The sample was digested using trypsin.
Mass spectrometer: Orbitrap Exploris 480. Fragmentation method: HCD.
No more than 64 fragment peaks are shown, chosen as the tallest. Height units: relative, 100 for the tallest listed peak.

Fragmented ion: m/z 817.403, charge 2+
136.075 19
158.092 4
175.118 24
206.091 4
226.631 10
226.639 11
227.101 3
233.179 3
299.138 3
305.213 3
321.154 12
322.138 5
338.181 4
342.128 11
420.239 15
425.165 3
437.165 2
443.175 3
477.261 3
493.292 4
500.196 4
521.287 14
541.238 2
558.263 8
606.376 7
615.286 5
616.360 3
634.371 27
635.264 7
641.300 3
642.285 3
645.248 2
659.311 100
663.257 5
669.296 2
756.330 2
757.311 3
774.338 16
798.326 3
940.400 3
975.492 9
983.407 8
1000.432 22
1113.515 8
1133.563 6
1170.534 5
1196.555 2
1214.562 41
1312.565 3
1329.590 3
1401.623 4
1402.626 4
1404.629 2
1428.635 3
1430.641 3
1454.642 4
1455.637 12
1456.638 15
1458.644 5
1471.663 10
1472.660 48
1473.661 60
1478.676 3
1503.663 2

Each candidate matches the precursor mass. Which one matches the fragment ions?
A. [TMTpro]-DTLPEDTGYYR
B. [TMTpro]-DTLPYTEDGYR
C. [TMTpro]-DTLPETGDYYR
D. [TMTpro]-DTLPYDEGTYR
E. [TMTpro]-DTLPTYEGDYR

Choice A, [TMTpro]-DTLPEDTGYYR. Matched b and y fragment ions: 13 for A, 8 for B, 10 for C, 8 for D and 8 for E.

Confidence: 0.99
Fragment matches:
- 659.311: y5
- 1214.562: y10
- 634.371: b3
- 175.118: y1
- 1000.432: y8
- 136.075: imm Y
- 774.338: y6
- 420.239: b1
- 521.287: b2
- 321.154: y2-NH3
- 342.128: int(PED)
- 975.492: b6
- 983.407: y8-NH3
- 558.263: y4
- 1113.515: y9
- 606.376: a3
- 1133.563: b8
- 663.257: int(PEDTGY)
- 322.138: int(TGY)
- 158.092: y1-NH3
- 338.181: y2
- 500.196: int(PEDTG)
- 493.292: a2
- 642.285: y5-NH3
- 227.101: int(PE)
- 443.175: int(PEDT)
- 641.300: y5-H2O
- 757.311: y6-NH3
- 616.360: b3-H2O
- 305.213: intact tag
- 1196.555: y10-H2O
- 437.165: int(DTGY)
- 756.330: y6-H2O
- 541.238: y4-NH3